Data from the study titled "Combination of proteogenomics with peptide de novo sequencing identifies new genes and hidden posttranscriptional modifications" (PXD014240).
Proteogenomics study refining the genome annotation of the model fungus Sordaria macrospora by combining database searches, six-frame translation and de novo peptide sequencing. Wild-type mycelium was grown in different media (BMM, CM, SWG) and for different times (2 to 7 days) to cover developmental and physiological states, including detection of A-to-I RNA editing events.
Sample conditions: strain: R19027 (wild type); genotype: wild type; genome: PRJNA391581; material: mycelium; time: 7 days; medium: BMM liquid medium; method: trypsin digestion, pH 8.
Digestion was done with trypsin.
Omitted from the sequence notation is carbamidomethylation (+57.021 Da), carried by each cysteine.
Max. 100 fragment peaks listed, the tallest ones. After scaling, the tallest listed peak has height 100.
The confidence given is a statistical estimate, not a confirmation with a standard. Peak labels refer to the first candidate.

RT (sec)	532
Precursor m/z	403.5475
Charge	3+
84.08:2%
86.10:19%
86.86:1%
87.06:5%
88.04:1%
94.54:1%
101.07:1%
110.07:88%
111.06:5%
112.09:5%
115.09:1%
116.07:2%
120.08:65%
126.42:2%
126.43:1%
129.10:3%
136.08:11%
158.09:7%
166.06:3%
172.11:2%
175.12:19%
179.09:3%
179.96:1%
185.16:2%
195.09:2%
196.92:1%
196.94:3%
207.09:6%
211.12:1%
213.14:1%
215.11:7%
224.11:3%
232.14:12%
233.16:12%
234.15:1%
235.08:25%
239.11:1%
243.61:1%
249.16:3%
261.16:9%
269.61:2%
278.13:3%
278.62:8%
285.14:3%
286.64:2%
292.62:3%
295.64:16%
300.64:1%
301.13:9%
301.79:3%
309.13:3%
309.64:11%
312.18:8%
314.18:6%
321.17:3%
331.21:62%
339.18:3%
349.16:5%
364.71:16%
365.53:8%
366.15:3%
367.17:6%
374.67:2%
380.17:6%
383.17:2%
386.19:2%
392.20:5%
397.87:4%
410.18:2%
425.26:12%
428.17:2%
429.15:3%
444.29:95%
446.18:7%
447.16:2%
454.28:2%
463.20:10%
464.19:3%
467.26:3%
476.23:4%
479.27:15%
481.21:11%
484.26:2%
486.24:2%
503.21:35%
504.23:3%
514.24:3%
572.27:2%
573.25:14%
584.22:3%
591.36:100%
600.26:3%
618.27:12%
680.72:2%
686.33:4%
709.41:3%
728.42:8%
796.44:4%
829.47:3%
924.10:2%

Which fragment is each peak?
| m/z | ion |
|---|---|
| 86.10 | imm(L/I) |
| 87.06 | a1 |
| 110.07 | imm(H) |
| 112.09 | imm(R-NH3) |
| 120.08 | imm(F) |
| 158.09 | y1-NH3 |
| 175.12 | y1 |
| 195.09 | internal HG |
| 211.12 | internal TH-CO |
| 215.11 | y2-NH3 |
| 224.11 | a2 |
| 232.14 | y2 |
| 233.16 | internal FI-CO |
| 235.08 | b2-NH3 |
| 239.11 | internal TH |
| 261.16 | internal FI |
| 285.14 | internal HF |
| 300.64 | b6-H2O^2 |
| 301.13 | b6-NH3^2 |
| 309.13 | b3 |
| 309.64 | b6^2 |
| 314.18 | y3-NH3 |
| 331.21 | y3 |
| 364.71 | y6^2 |
| 365.53 | y10^3 |
| 367.17 | internal HGAT |
| 380.17 | b4 |
| 397.87 | prec-NH3^3 |
| 444.29 | y4 |
| 463.20 | b5-H2O |
| 464.19 | b5-NH3 |
| 479.27 | y9^2 |
| 481.21 | b5 |
| 591.36 | y5 |
| 600.26 | b6-H2O |
| 618.27 | b6 |
| 728.42 | y6 |
| 829.47 | y7 |

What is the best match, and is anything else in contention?
NHGATHFIVGR
How sure: 99%